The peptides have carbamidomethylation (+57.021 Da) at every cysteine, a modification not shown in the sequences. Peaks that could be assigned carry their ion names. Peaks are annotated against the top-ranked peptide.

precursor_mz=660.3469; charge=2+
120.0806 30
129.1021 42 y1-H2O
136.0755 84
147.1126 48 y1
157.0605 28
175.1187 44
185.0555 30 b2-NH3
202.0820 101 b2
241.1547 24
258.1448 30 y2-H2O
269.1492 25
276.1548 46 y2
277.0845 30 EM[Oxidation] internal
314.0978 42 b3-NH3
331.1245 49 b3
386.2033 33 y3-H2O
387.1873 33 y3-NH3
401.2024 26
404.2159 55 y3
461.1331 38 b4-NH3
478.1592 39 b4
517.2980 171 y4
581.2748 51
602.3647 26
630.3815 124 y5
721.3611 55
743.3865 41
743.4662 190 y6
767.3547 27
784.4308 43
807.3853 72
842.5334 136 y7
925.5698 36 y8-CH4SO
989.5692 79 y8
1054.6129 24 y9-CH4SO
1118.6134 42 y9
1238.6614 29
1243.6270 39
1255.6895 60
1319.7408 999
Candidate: SNEM[Oxidation]VLILQEK
Confidence: high
Could also be: nothing close
Modified residues: oxidation on M4 | Calculated monoisotopic mass: 1318.6803 Da | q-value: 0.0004 | Precursor neutral mass: 1318.679 Da | Residues the ladder does not order: S1-N2

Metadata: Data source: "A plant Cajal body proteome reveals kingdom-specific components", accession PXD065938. The sample comes from Nicotiana benthamiana. The peptides result from digestion with trypsin. Processing: isotope clusters collapsed and converted to charge 1; other peaks left as measured.